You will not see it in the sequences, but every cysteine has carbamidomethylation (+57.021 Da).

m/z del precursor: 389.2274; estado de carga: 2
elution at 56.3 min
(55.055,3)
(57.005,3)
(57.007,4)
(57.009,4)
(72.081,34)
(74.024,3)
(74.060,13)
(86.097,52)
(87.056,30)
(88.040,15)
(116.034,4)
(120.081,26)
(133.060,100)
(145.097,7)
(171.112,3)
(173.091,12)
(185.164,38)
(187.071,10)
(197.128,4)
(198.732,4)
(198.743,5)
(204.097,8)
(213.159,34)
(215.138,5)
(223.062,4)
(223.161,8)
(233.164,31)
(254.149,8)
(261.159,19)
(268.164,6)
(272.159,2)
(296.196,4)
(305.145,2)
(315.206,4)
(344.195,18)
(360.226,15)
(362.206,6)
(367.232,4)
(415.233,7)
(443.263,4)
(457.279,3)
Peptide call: VIFITAN
Conf.: high, 95%
PTMs: none
Formula: C37H60N8O10
Precursor error: -3.8 ppm
From protein: Alpha-2-macroglobulin (A2M, Q7SIH1)
Position in protein: 383-389
Species: Bos taurus
Fragment annotation:
- y1, 133.060
- Imm-L/I, 86.097
- a2, 185.164
- b2, 213.159
- Imm-V, 72.081
- IF-CO internal, 233.164
- Imm-N, 87.056
- Imm-F, 120.081
- IF internal, 261.159
- FIT-H2O internal, 344.195
- b3, 360.226
- Imm-T, 74.060
- TA internal, 173.091
- y2-NH3, 187.071
- y2, 204.097
- TA-CO internal, 145.097
- FIT internal, 362.206
- IT internal, 215.138
- y1-NH3, 116.034
- IT-H2O internal, 197.128
- y3, 305.145

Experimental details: The sample is from Bos taurus. The sample: strain: TBL20 (BL20 infected with Theileria annulata Hissar); material: extracellular vesicles from culture supernatant; treatment: Theileria annulata infection; time: 12 hours conditioning; medium: RPMI with 20% EV-depleted fetal calf serum; extract: ultracentrifugation EV pellet, tryptic digest. Protease for the digest: trypsin. Acquired on Q Exactive.